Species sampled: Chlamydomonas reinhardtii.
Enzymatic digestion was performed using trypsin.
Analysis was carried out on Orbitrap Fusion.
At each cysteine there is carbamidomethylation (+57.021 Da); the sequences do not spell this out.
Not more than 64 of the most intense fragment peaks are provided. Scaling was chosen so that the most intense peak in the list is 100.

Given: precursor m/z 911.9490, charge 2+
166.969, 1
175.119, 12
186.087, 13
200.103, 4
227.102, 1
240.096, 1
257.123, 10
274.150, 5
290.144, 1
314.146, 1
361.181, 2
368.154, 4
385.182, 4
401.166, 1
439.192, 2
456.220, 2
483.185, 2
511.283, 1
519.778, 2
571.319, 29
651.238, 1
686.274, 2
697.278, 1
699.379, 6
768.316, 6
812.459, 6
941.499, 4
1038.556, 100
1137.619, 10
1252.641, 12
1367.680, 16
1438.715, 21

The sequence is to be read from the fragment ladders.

The uncharged mass of the precursor at m/z 911.9490 (2+) is 1821.883 Da.

y series, C-terminal end first, starting from the mass of water plus a proton (19.018):
y1 175.119: +156.101 = R
y2 290.144: +115.025 = D
y3 361.181: +71.037 = A
y5 571.319: +210.138 = a gap that may be L/I + P (this step gives no order)
y6 699.379: +128.060 = Q
y7 812.459: +113.080 = L/I
y8 941.499: +129.040 = E
y9 1038.556: +97.057 = P
y10 1137.619: +99.063 = V
y11 1252.641: +115.022 = D
y12 1367.680: +115.039 = D
y13 1438.715: +71.035 = A
Intact peptide (MH+) less the final y ion: 384.18 = an unread stretch

The b ladder begins at 1.007 (a proton) and is read from the N-terminus:
b2 186.087: +185.080 = a gap that may be A + N, or G + Q (this step gives no order)
b3 257.123: +71.036 = A
b4 385.182: +128.059 = Q
b5 456.220: +71.038 = A
b7 686.274: +230.054 = perhaps D + D

Sequence with mass gaps: [185.080 Da]AQADDVPELQ[210.138 Da]ADR. L stands for leucine or isoleucine, which have the same mass.

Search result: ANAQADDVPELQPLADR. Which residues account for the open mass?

- AN: calculated 185.080, observed 185.080
- PL: calculated 210.137, observed 210.138
Peptide mass: 1821.886 Da (calculated).

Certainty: 99%
Identified fragments:
y9+	1038.556
y5+	571.319
y13+	1438.715
y12+	1367.680
b2+	186.087
y1+	175.119
y11+	1252.641
y10+	1137.619
b3+	257.123
y6+	699.379
y7+	812.459
b8-NH3+	768.316
AQ internal	200.103
b4-NH3+	368.154
b4+	385.182
y8+	941.499
b5+	456.220
b5-NH3+	439.192
b7+	686.274
y3+	361.181
y9++	519.778
b3-NH3+	240.096
PE internal	227.102
y2+	290.144
NAQ internal	314.146
ADDV internal	401.166